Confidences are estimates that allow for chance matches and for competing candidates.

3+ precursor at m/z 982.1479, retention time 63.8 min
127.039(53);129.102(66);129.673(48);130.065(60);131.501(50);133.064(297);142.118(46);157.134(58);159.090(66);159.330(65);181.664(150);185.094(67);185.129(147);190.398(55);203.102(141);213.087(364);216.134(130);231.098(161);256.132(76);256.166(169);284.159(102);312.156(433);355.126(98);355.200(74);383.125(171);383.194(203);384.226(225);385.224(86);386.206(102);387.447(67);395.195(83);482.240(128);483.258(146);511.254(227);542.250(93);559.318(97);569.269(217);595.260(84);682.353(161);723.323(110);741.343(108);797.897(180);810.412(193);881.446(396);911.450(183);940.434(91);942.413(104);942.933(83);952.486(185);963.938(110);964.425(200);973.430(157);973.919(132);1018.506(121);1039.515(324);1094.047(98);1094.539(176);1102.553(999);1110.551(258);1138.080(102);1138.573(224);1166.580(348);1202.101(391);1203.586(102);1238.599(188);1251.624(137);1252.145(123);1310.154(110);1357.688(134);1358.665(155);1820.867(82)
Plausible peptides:
1) TEPDVAGAPASKPEPASTGAASAAQLSGYSR (0.99)
Modified residues: none | Monoisotopic mass: 2943.4210 Da | Precursor error: +0.3 ppm | Intensity explained: 64% | Backbone bonds with an ion: 17 of 30 | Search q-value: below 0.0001 | Taxon: Mycobacterium tuberculosis
Labelled peaks:
203.102 → a2
213.087 → b2-H2O
216.134 → int SK
231.098 → b2
256.132 → int PAS
312.156 → int PDV
355.200 → int KPE
383.194 → int PDVA
384.226 → int PASK
386.206 → int QLSG
395.195 → int PEPA
482.240 → y4
511.254 → y10-H2O++
542.250 → b5
569.269 → y5
682.353 → y6
741.343 → b8
797.897 → y17++
810.412 → y7
881.446 → y8
952.486 → y9
1018.506 → y21++
1039.515 → y10
1094.047 → y23-NH3++
1094.539 → y23-NH3++ M+1
1102.553 → y23++
1110.551 → y11
1138.080 → y24++
1138.573 → y24++ M+1
1166.580 → y25++
1202.101 → y26++
1251.624 → y27++
1357.688 → y29++
1820.867 → y19

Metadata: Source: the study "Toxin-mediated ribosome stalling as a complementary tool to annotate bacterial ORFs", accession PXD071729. Derived from Mycobacterium tuberculosis H37Rv. The protease used was trypsin. Measured on Orbitrap Eclipse.